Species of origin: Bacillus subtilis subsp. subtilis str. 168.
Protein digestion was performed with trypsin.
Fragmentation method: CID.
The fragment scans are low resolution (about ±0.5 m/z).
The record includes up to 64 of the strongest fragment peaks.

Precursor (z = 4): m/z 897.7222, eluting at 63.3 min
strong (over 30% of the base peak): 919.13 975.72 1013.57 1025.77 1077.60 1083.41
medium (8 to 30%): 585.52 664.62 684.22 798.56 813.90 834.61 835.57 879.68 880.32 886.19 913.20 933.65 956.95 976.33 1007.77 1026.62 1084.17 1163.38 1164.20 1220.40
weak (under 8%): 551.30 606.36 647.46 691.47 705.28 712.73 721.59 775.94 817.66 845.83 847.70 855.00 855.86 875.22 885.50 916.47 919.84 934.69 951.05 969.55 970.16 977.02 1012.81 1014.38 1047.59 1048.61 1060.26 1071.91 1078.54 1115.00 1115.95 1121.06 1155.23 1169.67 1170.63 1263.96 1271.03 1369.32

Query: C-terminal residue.
K, lysine.

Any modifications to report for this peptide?
Yes, as follows: carbamidomethylation on C13.

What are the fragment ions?
m/z 1169.67: y11
m/z 585.52: y11^2
m/z 798.56: y15^2
m/z 855.00: y16^2
m/z 919.84: y17^2
m/z 977.02: y18^2
m/z 1025.77: y19^2
m/z 684.22: y19^3
m/z 1163.38: y21^2
m/z 1220.40: y22^2
m/z 813.90: y22^3
m/z 886.19: y24^3
m/z 919.13: y25^3
m/z 956.95: y26^3
m/z 975.72: y27^3
m/z 1013.57: y28^3
m/z 551.30: b5
m/z 664.62: b6
m/z 721.59: b7
m/z 834.61: b8
m/z 933.65: b9
m/z 1263.96: b12
m/z 647.46: b6-NH3
m/z 817.66: b8-NH3
m/z 1083.41: y20^2 or y30^3
m/z 835.57: b8 M+1
m/z 934.69: b9 M+1
m/z 1170.63: y11 M+1

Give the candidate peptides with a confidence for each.
LNIPIIGIVDTNC(+57.02)DPDEIDVVIPANDDAIRAVK, probability 99%

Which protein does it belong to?
Small ribosomal subunit protein uS2 (rpsB, P21464), residues 179 to 211.